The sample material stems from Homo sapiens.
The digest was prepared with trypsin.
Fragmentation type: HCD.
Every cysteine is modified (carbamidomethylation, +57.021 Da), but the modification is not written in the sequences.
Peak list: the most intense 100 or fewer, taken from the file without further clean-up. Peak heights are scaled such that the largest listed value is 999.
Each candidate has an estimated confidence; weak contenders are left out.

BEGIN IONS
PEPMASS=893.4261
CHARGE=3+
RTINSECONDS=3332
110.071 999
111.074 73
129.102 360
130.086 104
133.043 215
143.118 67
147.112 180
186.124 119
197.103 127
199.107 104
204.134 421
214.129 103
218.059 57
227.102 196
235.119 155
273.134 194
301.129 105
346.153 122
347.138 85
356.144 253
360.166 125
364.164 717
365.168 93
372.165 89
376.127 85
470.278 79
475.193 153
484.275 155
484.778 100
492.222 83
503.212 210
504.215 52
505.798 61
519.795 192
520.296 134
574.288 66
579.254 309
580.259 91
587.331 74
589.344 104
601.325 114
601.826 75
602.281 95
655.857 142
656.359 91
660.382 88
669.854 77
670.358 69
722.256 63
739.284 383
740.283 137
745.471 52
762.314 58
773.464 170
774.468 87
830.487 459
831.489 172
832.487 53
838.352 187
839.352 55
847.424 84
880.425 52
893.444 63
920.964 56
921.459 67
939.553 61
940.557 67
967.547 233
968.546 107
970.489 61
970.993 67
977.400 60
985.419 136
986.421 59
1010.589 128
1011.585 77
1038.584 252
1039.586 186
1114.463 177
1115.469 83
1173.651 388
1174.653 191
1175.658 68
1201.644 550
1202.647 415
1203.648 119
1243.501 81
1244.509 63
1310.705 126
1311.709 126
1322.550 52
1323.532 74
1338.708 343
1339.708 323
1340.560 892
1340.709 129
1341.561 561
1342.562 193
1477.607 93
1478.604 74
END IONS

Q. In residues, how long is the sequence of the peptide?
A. A total of 23 residues.

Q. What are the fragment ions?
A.
110.071 → immonium H
111.074 → immonium H isotope
129.102 → y1-H2O+
130.086 → y1-NH3+
133.043 → immonium C(cam)
147.112 → y1+
186.124 → y2-H2O+
197.103 → b2-NH3+
199.107 → internal-PE-CO
204.134 → y2+
214.129 → b2+
218.059 → internal-CG
227.102 → internal-PE
235.119 → internal-HP
273.134 → internal-YH-CO
301.129 → internal-YH
346.153 → y3-H2O+
347.138 → y3-NH3+
356.144 → internal-PEE
360.166 → b3-NH3+
364.164 → y3+
365.168 → y3+ isotope
372.165 → internal-HAY
376.127 → internal-CSQ
475.193 → y4-NH3+
484.275 → b9++
484.778 → b9++ isotope
492.222 → y4+
503.212 → internal-PEEF
504.215 → internal-PEEF isotope
519.795 → b10++
520.296 → b10++ isotope
579.254 → y5+
580.259 → y5+ isotope
589.344 → b5+
601.325 → b11++
601.826 → b11++ isotope
602.281 → internal-PEEFV
660.382 → b6+
669.854 → b12++
670.358 → b12++ isotope
722.256 → y6-NH3+
739.284 → y6+
740.283 → y6+ isotope
745.471 → a7+
762.314 → internal-PEEFVC
773.464 → b7+
774.468 → b7+ isotope
830.487 → b8+
831.489 → b8+ isotope
832.487 → b8+ 2nd isotope
838.352 → y7+
839.352 → y7+ isotope
847.424 → b15++
920.964 → b16++
921.459 → b16++ isotope
939.553 → a9+
940.557 → a9+ isotope
967.547 → b9+
968.546 → b9+ isotope
970.489 → b17++
970.993 → b17++ isotope
985.419 → y8+
986.421 → y8+ isotope
1010.589 → a10+
1011.585 → a10+ isotope
1038.584 → b10+
1039.586 → b10+ isotope
1114.463 → y9+
1115.469 → y9+ isotope
1173.651 → a11+
1174.653 → a11+ isotope
1175.658 → a11+ 2nd isotope
1201.644 → b11+
1202.647 → b11+ isotope
1203.648 → b11+ 2nd isotope
1243.501 → y10+
1244.509 → y10+ isotope
1310.705 → a12+
1311.709 → a12+ isotope
1322.550 → y11-H2O+
1323.532 → y11-NH3+
1338.708 → b12+
1339.708 → b12+ isotope
1340.560 → y11+
1340.709 → b12+ 2nd isotope
1341.561 → y11+ isotope
1342.562 → y11+ 2nd isotope
1477.607 → y12+
1478.604 → y12+ isotope

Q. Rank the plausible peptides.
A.
1. GRYLVALGHAYHPEEFVCSQCGK	almost certain, 99%

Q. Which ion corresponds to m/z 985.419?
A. The ion observed at m/z 985.419 is y8+. It represents the last 8 residues (FVCSQCGK), charge 1+.